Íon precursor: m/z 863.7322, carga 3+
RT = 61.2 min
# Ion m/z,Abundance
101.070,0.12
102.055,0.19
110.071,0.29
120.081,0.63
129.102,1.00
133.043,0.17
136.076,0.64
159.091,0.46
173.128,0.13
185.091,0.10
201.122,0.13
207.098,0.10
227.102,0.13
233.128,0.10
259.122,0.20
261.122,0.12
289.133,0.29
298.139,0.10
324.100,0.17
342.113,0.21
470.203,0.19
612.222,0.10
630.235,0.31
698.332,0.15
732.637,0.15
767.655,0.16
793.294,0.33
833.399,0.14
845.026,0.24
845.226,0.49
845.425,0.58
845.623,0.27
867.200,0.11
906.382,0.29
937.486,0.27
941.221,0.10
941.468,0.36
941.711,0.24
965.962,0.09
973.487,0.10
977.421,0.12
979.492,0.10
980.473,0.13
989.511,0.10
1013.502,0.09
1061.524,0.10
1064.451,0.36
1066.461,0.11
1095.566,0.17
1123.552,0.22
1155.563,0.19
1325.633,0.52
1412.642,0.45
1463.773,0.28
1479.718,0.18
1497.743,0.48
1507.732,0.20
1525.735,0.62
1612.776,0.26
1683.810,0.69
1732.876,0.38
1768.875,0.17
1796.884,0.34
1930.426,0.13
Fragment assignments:
  342.113 y2
  470.203 y3
  630.235 y4
  793.294 y5
  906.382 y6
  977.421 y7
  1064.451 y8
  937.486 b8
  1123.552 b9
  1325.633 b11
  1412.642 b12
  1525.735 b13
  1612.776 b14
  1683.810 b15
  1796.884 b16
  980.473 b17(2+)
  324.100 y2-18
  612.222 y4-18
  698.332 b12-17(2+)
  1507.732 b13-18
  833.399 b15-18(2+)
  1095.566 a9
  1497.743 a13
  173.128 int SI-28
  201.122 int SI
  289.133 int C[+57.0215]K
  120.081 immonium F
  133.043 immonium C(cam)
  136.076 immonium Y
  159.091 immonium W
ID: YRKGIFGDWSDSISALYC[+57.0215]KC[+57.0215]Y
Est. probability: 99%
Chemical formula: C117H169N29O34S2
Calculated monoisotopic mass: 2588.1828 Da
Mass error: -3.1 ppm
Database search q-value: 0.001
Protein match: Syncollin (Sycn, Q8VCK7)
Organism: Mus musculus
Neutral mass: 2588.175 Da

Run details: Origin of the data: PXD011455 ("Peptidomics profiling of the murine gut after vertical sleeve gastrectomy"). The sample analysed here came from Mus musculus. Recorded for this sample: extract: 80% acetonitrile supernatant, HLB solid phase extraction, reduced and alkylated peptides. No digest: the peptides were measured without adding a protease. Run on Q Exactive.